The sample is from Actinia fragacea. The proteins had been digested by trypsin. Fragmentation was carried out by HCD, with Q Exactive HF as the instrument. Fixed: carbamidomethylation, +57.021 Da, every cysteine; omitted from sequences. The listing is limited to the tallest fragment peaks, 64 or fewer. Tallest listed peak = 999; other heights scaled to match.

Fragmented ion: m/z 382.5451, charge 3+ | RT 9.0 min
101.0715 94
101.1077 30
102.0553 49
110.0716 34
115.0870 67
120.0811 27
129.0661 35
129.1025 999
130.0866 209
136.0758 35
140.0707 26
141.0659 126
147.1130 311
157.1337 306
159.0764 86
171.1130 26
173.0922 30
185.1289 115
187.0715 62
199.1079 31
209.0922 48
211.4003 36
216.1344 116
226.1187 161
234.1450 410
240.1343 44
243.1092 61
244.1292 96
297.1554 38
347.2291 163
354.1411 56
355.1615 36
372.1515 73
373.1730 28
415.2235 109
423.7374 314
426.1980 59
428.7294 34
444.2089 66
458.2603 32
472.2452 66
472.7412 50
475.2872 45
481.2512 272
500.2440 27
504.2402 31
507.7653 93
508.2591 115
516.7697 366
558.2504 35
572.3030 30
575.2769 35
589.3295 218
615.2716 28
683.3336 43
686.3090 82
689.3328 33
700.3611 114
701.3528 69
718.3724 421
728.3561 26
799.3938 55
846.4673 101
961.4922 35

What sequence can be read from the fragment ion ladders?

The neutral mass is 1144.613 Da for the 3+ precursor at m/z 382.5451.

y ladder (C-terminus first), start = water + proton (19.018):
y1 147.1130: +128.0952 = K
y2 234.1450: +87.0320 = S
y3 347.2291: +113.0841 = L/I
y4 475.2872: +128.0581 = Q
y5 589.3295: +114.0423 = N
y6 718.3724: +129.0429 = E
y7 846.4673: +128.0949 = K
y8 961.4922: +115.0249 = D
Delta (MH+ - last y): 184.13 = a gap, perhaps A + L/I

Reading the b ions from the N-terminus, with a proton (1.007) as the start:
b2 185.1289: +184.1216 = a gap, perhaps A + L/I
b 799.3938: +614.2649 = a gap of unknown composition
MH+ minus water minus the last b ion: 328.22 = a gap of unknown composition

Putting the steps together: [184.1216]DKENQLSK. This is not a full sequence. Leu and Ile weigh the same, so both are written L.

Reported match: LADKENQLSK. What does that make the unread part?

LA accounts for the 184.1216 gap (calc. 184.121).
Calculated mass 1144.609 Da; observed 1144.613 Da.

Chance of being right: 99%
Identified fragments: 129.1025 y1-H2O, 718.3724 y6, 234.1450 y2, 516.7697 y9++, 423.7374 y7++, 147.1130 y1, 157.1337 a2, 481.2512 y8++, 589.3295 y5, 130.0866 y1-NH3, 347.2291 y3, 216.1344 y2-H2O, 185.1289 b2, 508.2591 y9-NH3++, 700.3611 y6-H2O, 415.2235 y7-NH3++, 846.4673 y7, 244.1292 internal-DK, 101.0715 immonium Q, 507.7653 y9-H2O++, 159.0764 internal-AD-CO, 372.1515 internal-ENQ, 701.3528 y6-NH3, 444.2089 internal-ADKE, 472.2452 y8-H2O++, 187.0715 internal-AD, 243.1092 internal-NQ, 354.1411 internal-ENQ-H2O, 799.3938 b7, 472.7412 y8-NH3++, 102.0553 immonium E, 475.2872 y4, 355.1615 internal-DKE-H2O, 961.4922 y8, 458.2603 y4-NH3, 572.3030 y5-NH3, 101.1077 immonium K, 373.1730 internal-DKE, 500.2440 internal-KENQ